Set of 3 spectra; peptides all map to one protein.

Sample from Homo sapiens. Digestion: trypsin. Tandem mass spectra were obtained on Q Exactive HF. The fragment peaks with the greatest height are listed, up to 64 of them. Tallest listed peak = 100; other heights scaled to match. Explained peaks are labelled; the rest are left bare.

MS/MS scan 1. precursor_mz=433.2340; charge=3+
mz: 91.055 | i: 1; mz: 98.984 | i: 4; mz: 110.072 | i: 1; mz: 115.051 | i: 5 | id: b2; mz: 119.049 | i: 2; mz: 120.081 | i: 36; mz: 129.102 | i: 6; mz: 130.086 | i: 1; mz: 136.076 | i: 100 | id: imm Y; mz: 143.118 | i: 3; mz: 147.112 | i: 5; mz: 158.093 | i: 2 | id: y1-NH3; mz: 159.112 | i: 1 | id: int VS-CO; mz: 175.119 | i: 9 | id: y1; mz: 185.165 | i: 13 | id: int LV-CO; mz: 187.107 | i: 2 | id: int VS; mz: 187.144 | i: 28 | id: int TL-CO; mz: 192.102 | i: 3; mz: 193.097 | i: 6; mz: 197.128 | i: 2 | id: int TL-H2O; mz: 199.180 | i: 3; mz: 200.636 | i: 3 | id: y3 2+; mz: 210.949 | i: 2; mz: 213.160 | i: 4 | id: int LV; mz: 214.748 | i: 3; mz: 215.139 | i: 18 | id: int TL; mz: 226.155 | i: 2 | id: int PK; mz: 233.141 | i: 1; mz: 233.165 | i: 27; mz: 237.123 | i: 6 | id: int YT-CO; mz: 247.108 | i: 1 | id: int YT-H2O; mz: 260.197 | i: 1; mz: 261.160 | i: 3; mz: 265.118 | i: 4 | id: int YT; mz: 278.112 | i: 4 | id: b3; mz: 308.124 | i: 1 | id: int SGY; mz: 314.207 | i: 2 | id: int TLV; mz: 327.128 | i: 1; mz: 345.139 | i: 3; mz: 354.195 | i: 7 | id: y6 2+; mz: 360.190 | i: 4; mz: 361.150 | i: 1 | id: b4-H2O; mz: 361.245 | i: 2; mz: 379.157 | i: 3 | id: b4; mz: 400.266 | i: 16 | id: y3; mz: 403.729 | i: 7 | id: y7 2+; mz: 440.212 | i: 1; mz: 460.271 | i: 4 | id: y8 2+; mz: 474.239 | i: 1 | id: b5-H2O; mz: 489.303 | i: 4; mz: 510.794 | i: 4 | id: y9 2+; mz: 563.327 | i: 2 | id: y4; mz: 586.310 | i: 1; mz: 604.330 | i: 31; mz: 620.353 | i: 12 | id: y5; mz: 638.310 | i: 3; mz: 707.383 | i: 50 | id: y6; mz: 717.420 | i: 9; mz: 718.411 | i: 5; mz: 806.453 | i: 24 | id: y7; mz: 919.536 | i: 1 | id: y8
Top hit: GGYTLVSGYPKR
Est. probability: 0.99

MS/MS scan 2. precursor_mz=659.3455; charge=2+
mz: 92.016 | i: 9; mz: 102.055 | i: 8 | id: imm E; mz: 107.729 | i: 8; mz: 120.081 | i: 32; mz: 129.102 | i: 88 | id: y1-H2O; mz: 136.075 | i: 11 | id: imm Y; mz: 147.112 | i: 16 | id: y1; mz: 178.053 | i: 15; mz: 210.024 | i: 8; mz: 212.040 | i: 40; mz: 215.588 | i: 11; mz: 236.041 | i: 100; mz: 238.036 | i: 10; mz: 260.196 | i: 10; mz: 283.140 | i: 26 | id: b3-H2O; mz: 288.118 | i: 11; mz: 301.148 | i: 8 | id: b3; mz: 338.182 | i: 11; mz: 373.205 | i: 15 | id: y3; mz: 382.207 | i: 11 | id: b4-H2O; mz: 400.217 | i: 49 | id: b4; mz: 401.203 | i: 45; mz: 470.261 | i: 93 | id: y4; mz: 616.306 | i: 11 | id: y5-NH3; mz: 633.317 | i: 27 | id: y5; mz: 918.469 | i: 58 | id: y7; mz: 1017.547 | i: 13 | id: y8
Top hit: GDKVWVYPPEK
Est. probability: 0.99

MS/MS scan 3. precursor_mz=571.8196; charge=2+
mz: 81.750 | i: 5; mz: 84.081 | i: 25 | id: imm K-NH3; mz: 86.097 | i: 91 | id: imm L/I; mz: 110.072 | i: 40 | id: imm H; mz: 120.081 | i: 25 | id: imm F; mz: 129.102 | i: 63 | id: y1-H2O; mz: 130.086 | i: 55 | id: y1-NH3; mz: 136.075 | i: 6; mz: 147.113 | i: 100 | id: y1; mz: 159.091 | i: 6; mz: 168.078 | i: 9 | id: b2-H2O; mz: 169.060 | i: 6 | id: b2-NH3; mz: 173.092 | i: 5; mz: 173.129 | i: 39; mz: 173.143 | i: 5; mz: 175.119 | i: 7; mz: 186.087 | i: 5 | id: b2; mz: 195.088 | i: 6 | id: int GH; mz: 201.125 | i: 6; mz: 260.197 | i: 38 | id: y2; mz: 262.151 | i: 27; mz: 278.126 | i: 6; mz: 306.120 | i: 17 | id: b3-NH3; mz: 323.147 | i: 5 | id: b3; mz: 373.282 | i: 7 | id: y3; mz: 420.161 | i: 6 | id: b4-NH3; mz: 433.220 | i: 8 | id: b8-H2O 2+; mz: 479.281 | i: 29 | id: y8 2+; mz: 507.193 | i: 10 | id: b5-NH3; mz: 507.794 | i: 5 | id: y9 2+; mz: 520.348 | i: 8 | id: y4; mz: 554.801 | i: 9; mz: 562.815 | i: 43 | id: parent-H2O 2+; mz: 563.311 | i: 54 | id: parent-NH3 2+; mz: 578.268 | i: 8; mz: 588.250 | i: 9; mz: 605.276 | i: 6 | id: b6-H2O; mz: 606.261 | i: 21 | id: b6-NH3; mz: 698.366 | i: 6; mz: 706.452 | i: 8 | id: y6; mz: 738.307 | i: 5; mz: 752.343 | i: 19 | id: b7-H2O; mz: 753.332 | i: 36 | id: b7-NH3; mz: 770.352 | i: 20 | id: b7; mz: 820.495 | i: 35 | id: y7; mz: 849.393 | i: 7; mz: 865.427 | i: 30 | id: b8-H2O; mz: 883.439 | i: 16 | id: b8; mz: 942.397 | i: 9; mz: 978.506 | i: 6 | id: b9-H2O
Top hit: QGHNSVFLIK
Est. probability: 0.99

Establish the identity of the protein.
Hemopexin (HPX, P02790).

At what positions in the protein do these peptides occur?
QGHNSVFLIK (103-112), GDKVWVYPPEK (113-123), GGYTLVSGYPKR (333-344).

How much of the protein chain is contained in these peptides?
A total of 33 of 462 residues (7%).